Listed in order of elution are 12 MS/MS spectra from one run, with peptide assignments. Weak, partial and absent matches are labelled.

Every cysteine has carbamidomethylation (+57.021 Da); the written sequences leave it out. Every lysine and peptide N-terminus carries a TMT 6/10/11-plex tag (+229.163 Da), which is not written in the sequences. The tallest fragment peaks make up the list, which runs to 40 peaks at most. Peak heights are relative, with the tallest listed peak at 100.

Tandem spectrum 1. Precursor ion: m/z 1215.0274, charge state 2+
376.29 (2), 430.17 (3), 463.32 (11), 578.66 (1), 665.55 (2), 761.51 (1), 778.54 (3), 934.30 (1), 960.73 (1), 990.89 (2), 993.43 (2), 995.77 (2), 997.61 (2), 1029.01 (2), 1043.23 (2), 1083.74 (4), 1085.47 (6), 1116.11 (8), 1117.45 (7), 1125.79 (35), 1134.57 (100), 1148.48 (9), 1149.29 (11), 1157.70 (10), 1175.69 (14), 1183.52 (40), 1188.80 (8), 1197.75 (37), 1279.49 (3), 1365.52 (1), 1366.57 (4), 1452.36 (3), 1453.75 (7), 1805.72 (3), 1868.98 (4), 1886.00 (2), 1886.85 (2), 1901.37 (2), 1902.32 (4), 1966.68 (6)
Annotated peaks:
* 376.29 = y1 +K
* 463.32 = y2 +S
* 778.54 = y5 +NSN
* 993.43 = y7 +TN
* 1966.68 = b18
* 430.17 = b2-H3PO4
* 1868.98 = b18-H3PO4
Sequences that fit:
1) MS[Phospho]GGSTM[Oxidation]SSGGGNTNNSNSK [long shot]
2) MSGGS[Phospho]TM[Oxidation]SSGGGNTNNSNSK [long shot]
3) M[Oxidation]S[Phospho]GGSTMSSGGGNTNNSNSK [long shot]
4) MSGGST[Phospho]M[Oxidation]SSGGGNTNNSNSK [long shot]
The peaks do not settle the modification site.

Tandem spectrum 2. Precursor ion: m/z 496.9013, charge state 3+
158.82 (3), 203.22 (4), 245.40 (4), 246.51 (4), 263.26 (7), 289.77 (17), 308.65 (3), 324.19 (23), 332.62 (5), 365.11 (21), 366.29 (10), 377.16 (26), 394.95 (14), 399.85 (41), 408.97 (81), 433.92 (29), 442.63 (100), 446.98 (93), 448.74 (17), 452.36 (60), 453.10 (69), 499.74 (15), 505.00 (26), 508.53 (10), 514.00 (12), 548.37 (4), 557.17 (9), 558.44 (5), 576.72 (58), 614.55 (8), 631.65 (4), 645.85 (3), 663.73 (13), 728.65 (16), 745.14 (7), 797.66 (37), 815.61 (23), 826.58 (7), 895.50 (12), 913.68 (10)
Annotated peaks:
* 576.72 = y5
* 663.73 = y6 +S
* 332.62 = y6 2+
* 446.98 = y8 2+ +DN
* 826.58 = b5
* 913.68 = b6 +S
* 514.00 = b7 2+ +L
* 245.40 = y2-NH3
* 499.74 = b3-H3PO4
* 728.65 = b5-H3PO4
* 365.11 = b5-H3PO4 2+
* 815.61 = b6-H3PO4
* 505.00 = b7-H2O 2+
* 508.53 = b8-H3PO4 2+
Sequences that fit:
1) TVS[Phospho]DNSLSNSR [likely]
2) T[Phospho]VSDNSLSNSR [long shot]
The peaks do not settle the modification site.
Protein: Formin-binding protein 1 (FNBP1, Q96RU3) | Species: Homo sapiens

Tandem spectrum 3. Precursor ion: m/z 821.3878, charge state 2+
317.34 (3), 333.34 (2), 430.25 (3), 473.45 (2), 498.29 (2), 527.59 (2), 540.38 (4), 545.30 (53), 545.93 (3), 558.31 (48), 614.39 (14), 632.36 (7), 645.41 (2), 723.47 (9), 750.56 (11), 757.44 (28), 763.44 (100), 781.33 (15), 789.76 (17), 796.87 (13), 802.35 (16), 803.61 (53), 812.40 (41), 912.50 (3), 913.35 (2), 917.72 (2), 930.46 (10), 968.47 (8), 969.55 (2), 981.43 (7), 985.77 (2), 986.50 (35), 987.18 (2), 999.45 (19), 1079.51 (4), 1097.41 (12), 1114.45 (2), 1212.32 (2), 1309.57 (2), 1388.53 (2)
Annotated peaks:
* 333.34 = y3 +GTR
* 558.31 = y6 +PGA
* 930.46 = y10
* 1097.41 = y11 +S[Phospho]
* 317.34 = b1 +S
* 430.25 = b2 +L
* 545.30 = b3 +D
* 1309.57 = b11
* 912.50 = y10-H2O
* 999.45 = y11-H3PO4
* 1079.51 = y11-H2O
* 1114.45 = y12-H3PO4
* 986.50 = b8-H3PO4
* 781.33 = a5
* 614.39 = b4-H3PO4 or y13-H3PO4 2+
Sequences that fit:
1) SLDS[Phospho]PTSSPGAGTR [toss-up]
2) SLDSPTSS[Phospho]PGAGTR [toss-up]
3) SLDSPTS[Phospho]SPGAGTR [long shot]
The peaks do not settle the modification site.
Protein: GEM-interacting protein (GMIP, Q9P107) | Species: Homo sapiens

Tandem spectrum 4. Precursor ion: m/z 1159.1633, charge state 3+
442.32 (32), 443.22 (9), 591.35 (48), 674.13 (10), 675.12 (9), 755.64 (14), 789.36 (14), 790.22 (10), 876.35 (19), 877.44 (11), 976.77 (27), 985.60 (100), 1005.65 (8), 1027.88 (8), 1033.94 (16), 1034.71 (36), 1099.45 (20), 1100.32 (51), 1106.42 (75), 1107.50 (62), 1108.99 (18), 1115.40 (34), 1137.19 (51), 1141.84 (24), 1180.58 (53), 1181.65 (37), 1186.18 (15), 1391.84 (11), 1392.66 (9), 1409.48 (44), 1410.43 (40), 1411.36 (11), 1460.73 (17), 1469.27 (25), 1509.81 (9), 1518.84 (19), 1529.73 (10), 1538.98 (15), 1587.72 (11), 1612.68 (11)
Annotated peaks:
* 789.36 = y6
* 876.35 = y7 +S
* 1106.42 = y9 +TE
* 1409.48 = y12 +STD
* 1099.45 = y19 2+
* 1469.27 = y25 2+
* 442.32 = b2 +LV
* 976.77 = b15 2+
* 1033.94 = b16 2+ +D
* 1180.58 = b9-H3PO4
* 443.22 = b2 isotope
* 877.44 = y7 isotope
* 1107.50 = y9 isotope
* 1181.65 = b9-H3PO4 isotope
* 1410.43 = y12 isotope
Sequences that fit:
1) LVPSEREAS[Phospho]PSNSCQDSTDTESNNEEQR [toss-up]
2) LVPSEREASPSNS[Phospho]CQDSTDTESNNEEQR [long shot]
3) LVPSEREASPS[Phospho]NSCQDSTDTESNNEEQR [long shot]
4) LVPS[Phospho]EREASPSNSCQDSTDTESNNEEQR [long shot]
The peaks do not settle the modification site.
Protein: DNA-binding protein Ikaros (IKZF1, Q13422) | Species: Homo sapiens

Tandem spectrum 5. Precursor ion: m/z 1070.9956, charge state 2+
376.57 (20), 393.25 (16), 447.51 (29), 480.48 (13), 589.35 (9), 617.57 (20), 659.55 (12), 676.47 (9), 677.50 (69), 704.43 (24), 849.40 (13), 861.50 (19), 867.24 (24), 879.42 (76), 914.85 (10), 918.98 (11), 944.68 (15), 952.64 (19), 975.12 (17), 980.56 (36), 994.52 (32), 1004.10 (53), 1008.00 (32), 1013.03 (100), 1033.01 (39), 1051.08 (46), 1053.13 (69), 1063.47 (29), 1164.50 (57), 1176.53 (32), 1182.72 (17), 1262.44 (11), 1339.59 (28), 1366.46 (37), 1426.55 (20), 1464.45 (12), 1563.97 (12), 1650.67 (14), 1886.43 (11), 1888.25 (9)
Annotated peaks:
* 376.57 = y1 +K
* 447.51 = y2 +A
* 677.50 = y4 +TE
* 879.42 = y6 +SD
* 994.52 = y7 +D
* 393.25 = b1 +Y
* 480.48 = b2 +S
* 617.57 = b3 +H
* 704.43 = b4 +S
* 867.24 = b5 +Y
* 980.56 = b6 +L
* 1262.44 = b8 +S[Phospho]D
* 1464.45 = b10 +SD
* 659.55 = y4-H2O
* 861.50 = y6-H2O
* 1063.47 = y8-H3PO4
* 1176.53 = y9-H3PO4
* 1339.59 = y10-H3PO4
* 1426.55 = y11-H3PO4
* 1563.97 = y12-H3PO4
* 1650.67 = y13-H3PO4
* 849.40 = b5-H2O
* 1164.50 = b8-H3PO4
* 589.35 = a3
* 676.47 = a4
* 952.64 = a6
Sequences that fit:
1) YSHSYLS[Phospho]DSDTEAK [near certain]
Theoretical neutral mass: 2139.9767 Da | Precursor error: -0.0 ppm | Protein: Unconventional myosin-XVIIIa (MYO18A, Q92614) | Species: Homo sapiens | Stretches of unproven order: S9-D10, T11-E12

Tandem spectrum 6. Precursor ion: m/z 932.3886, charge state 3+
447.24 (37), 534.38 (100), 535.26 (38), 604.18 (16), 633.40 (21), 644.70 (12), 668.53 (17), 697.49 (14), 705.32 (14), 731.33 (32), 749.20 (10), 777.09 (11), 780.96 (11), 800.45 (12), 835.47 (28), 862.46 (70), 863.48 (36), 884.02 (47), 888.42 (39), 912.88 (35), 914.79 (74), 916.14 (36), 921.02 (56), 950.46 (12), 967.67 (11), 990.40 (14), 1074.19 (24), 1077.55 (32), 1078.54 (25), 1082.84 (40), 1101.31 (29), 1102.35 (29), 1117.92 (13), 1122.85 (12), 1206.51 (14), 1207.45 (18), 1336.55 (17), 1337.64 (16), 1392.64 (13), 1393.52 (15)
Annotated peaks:
* 447.24 = y4
* 534.38 = y5 +S
* 633.40 = y6 +V
* 835.47 = y8 +DS
* 967.67 = y18 2+
* 862.46 = b6
* 1077.55 = b8 +SQ
* 1206.51 = b9 +E
* 668.53 = b10 2+ +E
* 1392.64 = b11 +G
* 916.14 = b15 2+
* 1082.84 = b19-H3PO4 2+
* 535.26 = y5 isotope
* 863.48 = b6 isotope
* 1078.54 = b8 isotope
Sequences that fit:
1) GTMDDISQEEGSS[Phospho]QGEDSVSGSQR [long shot]
2) GTMDDISQEEGS[Phospho]SQGEDSVSGSQR [long shot]
3) GTMDDISQEEGSSQGEDS[Phospho]VSGSQR [long shot]
The peaks do not settle the modification site.
Protein: Structural maintenance of chromosomes protein 1A (SMC1A, Q14683) | Species: Homo sapiens

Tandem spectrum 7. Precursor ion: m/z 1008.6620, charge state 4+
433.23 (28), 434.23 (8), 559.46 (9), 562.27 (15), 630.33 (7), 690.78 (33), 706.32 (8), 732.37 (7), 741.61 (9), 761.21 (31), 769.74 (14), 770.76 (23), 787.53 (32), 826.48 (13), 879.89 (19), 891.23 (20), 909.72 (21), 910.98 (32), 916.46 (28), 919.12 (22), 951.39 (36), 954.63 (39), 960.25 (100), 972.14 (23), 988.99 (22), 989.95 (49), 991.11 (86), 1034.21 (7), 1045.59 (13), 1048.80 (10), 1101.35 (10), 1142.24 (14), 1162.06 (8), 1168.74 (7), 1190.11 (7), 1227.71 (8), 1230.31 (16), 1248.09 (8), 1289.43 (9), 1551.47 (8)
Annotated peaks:
* 433.23 = y2 +GK
* 562.27 = y3 +E
* 761.21 = y5 +AQ
* 706.32 = y11 2+
* 741.61 = y12 2+ +A
* 769.74 = y13 2+ +G
* 826.48 = y14 2+ +I
* 891.23 = y15 2+ +E
* 732.37 = b6
* 1551.47 = b13
* 1034.21 = b17 2+
* 1048.80 = b18-H3PO4 2+
* 1142.24 = b20-H3PO4 2+
* 434.23 = y2 isotope
Sequences that fit:
1) EGGGDSS[Phospho]ASS[Phospho]PTEEEQEQGEIGACSDEGTAQEGK [long shot]
2) EGGGDSSAS[Phospho]S[Phospho]PTEEEQEQGEIGACSDEGTAQEGK [long shot]
3) EGGGDSS[Phospho]AS[Phospho]SPTEEEQEQGEIGACSDEGTAQEGK [long shot]
4) EGGGDS[Phospho]SASS[Phospho]PTEEEQEQGEIGACSDEGTAQEGK [long shot]
The peaks do not settle the modification site.

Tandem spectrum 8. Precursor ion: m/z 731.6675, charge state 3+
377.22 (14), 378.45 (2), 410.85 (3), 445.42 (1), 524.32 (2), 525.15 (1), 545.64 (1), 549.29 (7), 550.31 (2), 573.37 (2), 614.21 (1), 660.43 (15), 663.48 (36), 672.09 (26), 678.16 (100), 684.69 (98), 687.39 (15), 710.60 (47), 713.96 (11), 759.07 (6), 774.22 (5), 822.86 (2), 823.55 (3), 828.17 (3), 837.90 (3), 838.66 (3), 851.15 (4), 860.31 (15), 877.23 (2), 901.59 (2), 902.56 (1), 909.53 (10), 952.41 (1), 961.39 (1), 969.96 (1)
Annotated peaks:
* 377.22 = y3 +TTR
* 549.29 = y5 +GD
* 410.85 = y7 2+ +RD
* 660.43 = b4
* 687.39 = b10 2+
* 822.86 = b12 2+ +RD
* 524.32 = y10-H3PO4 2+
* 678.16 = b10-H2O 2+
* 774.22 = b12-H3PO4 2+
* 860.31 = b14-H3PO4 2+
* 550.31 = y5 isotope
Sequences that fit:
1) AMLDQLM[Oxidation]GTS[Phospho]RDGDTTR [likely]
2) AMLDQLM[Oxidation]GT[Phospho]SRDGDTTR [long shot]
The peaks do not settle the modification site.
Protein: Putative RNA-binding protein Luc7-like 2 (LUC7L2, Q9Y383) | Species: Homo sapiens

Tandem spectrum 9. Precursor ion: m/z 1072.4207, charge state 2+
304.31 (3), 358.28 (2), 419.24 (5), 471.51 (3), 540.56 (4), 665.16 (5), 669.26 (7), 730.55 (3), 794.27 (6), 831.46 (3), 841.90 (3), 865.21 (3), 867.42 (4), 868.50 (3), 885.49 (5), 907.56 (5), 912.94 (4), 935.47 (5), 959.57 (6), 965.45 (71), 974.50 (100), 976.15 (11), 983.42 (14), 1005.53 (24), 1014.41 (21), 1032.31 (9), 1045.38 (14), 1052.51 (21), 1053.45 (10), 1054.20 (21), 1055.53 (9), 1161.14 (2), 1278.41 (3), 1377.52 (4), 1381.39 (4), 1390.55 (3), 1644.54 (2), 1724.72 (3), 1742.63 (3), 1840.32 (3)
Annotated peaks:
* 304.31 = y2 +ER
* 419.24 = y3 +D
* 665.16 = y5 +MD
* 794.27 = y6 +E
* 907.56 = y7 +L
* 1377.52 = y11
* 358.28 = b1 +Q
* 471.51 = b2 +L
* 983.42 = b6
* 669.26 = b4-H3PO4
* 885.49 = b6-H3PO4
* 965.45 = b6-H2O
* 1052.51 = b7-H2O
* 1742.63 = b13-H3PO4
Sequences that fit:
1) QLS[Phospho]ESESS[Phospho]LEMDDER [likely]
2) QLS[Phospho]ESES[Phospho]SLEMDDER [long shot]
The peaks do not settle the modification site.
Protein: Coiled-coil domain-containing protein 6 (CCDC6, Q16204) | Species: Homo sapiens

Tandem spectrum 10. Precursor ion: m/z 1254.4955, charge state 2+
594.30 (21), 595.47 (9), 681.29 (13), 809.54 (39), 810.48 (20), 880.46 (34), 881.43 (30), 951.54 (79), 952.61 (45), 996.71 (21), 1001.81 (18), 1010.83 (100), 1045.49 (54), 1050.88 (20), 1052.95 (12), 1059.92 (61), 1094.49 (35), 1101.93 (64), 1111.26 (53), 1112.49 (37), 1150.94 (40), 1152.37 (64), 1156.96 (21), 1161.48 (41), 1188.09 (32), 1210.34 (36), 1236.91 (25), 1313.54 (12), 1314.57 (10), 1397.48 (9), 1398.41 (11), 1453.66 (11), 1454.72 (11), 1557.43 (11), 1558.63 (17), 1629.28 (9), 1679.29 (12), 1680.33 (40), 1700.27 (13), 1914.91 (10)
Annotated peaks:
* 1397.48 = y13
* 1557.43 = y14 +C
* 594.30 = b4
* 681.29 = b5 +S
* 809.54 = b6 +Q
* 880.46 = b7 +A
* 951.54 = b8 +A
* 1313.54 = b11 +CSD
* 1094.49 = b9-NH3
* 1453.66 = b13-H3PO4
* 595.47 = b4 isotope
* 810.48 = b6 isotope
* 952.61 = b8 isotope
* 1314.57 = b11 isotope
* 1454.72 = b13-H3PO4 isotope
Sequences that fit:
1) GGSYSQAACSDS[Phospho]AQGSDVS[Phospho]LTA [long shot]
2) GGSYSQAACSDSAQGS[Phospho]DVS[Phospho]LTA [long shot]
3) GGSYSQAACSDS[Phospho]AQGS[Phospho]DVSLTA [long shot]
4) GGSYSQAACSDS[Phospho]AQGSDVSLT[Phospho]A [long shot]
The peaks do not settle the modification site.

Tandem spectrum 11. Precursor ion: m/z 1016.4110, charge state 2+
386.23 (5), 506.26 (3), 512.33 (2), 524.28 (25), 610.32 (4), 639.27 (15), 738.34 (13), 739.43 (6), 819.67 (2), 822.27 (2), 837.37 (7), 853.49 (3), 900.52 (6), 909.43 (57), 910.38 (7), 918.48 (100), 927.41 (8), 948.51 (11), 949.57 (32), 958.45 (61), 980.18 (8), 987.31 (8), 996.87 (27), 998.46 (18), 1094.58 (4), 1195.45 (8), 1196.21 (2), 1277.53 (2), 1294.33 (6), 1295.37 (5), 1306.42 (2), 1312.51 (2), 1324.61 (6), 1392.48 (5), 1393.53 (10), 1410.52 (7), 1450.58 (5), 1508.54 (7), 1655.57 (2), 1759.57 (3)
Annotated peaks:
* 524.28 = y4
* 639.27 = y5 +D
* 738.34 = y6 +V
* 1094.58 = y9 +EQV
* 1324.61 = y11 +ET
* 1294.33 = b9
* 1393.53 = b10 +V
* 1508.54 = b11 +D
* 1655.57 = b12 +F
* 506.26 = y4-H2O
* 948.51 = y8-NH3
* 1450.58 = y13-H3PO4
* 386.23 = b2-H3PO4
* 610.32 = b4-H3PO4
* 1277.53 = b9-NH3
* 1410.52 = b11-H3PO4
* 1195.45 = b8 or y10
* 1295.37 = b9 isotope
Sequences that fit:
1) SS[Phospho]GS[Phospho]ETEQVVDFSDR [toss-up]
2) S[Phospho]SGS[Phospho]ETEQVVDFSDR [long shot]
The peaks do not settle the modification site.
Protein: Histone acetyltransferase KAT7 (KAT7, O95251) | Species: Homo sapiens

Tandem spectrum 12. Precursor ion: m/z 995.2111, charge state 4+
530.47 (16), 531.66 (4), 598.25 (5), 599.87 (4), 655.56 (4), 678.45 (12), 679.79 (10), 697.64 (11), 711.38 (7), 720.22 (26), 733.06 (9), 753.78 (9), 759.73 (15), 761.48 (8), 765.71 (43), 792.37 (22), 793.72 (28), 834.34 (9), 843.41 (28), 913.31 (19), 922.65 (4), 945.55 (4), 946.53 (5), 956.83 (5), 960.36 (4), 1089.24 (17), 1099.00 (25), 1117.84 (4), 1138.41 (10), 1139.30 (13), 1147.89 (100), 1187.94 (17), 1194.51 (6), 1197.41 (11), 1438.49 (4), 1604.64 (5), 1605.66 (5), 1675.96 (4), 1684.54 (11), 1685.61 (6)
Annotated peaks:
* 530.47 = y3 +PGK
* 697.64 = y4 +S[Phospho]
* 945.55 = y6 +TF
* 913.31 = y11 2+
* 1147.89 = y16 2+
* 765.71 = y16 3+
* 1197.41 = y17 2+ +V
* 678.45 = b4
* 1194.51 = b9
* 655.56 = b10 2+ +D
* 1438.49 = b11 +E
* 720.22 = b11 2+
* 793.72 = b12 2+ +F
* 759.73 = y16-H2O 3+
* 761.48 = b5-H2O
* 1675.96 = b26-H3PO4 2+
* 733.06 = y16-H3PO4 3+ or y15 3+
* 1099.00 = y15 2+ or y16-H3PO4 2+
* 531.66 = y3 isotope
Sequences that fit:
1) AS[Phospho]PITNDGEDEFVPSDGLDKDEYTFS[Phospho]PGK [likely]
2) ASPIT[Phospho]NDGEDEFVPSDGLDKDEYTFS[Phospho]PGK [long shot]
The peaks do not settle the modification site.

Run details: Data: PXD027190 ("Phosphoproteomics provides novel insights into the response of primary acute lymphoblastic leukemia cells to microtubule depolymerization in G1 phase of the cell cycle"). The sample under study is from Homo sapiens. Conditions of this sample: strain: ALL-5 primary acute lymphoblastic leukemia cells; material: cells (G1 phase, elutriated); health: acute lymphoblastic leukemia; medium: Iscove's Modified Dulbecco's Medium with supplements; extract: phosphopeptide enriched (TiO2 and Fe-NTA). Digestion: trypsin. Tandem mass spectra were obtained on Orbitrap Fusion Lumos. Fragment masses are of low resolution, good to about 0.5 m/z.